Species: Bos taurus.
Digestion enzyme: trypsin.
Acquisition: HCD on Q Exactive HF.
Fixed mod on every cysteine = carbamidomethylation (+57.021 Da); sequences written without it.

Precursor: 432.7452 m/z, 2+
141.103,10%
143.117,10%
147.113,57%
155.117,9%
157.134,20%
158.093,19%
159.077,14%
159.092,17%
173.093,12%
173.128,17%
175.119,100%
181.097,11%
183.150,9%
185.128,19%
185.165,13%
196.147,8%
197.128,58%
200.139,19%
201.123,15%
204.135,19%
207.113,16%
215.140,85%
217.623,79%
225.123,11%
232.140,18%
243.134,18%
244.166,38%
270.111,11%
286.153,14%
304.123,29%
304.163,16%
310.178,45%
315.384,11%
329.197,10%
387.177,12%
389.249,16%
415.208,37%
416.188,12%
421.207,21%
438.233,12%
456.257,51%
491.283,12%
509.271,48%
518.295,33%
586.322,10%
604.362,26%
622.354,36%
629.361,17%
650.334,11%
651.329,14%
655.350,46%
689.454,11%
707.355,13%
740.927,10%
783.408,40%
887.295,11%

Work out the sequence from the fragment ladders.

A precursor at m/z 432.7452 with charge 2+ means a neutral mass of 863.476 Da.

The y ladder begins at 19.018 (water plus a proton) and is read from the C-terminus:
y1 147.113: +128.095 = K
y2 310.178: +163.065 = Y
y3 438.233: +128.055 = Q
y4 509.271: +71.038 = A
y5 622.354: +113.083 = L/I
From the last y ion up to MH+: 242.13 = maybe E + L/I, or K + N; order not shown

These steps get as far as [242.13]LAQYK, leaving the gaps open. L = Leu or Ile.

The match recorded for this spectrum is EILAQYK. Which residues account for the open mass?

242.13 = EI (calculated 242.127)
Calculated mass 863.475 Da; observed 863.476 Da.

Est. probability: 0.98
Annotated peaks: 147.113 y1, 215.140 a2, 225.123 b2-H2O, 243.134 b2, 310.178 y2, 421.207 y3-NH3, 438.233 y3, 509.271 y4, 622.354 y5
Likely co-fragmented peptide: IEASLQHEITR (3+, m/z 432.90): 175.119 y1, 389.249 y3, 518.295 y4, 655.350 y5, 783.408 y6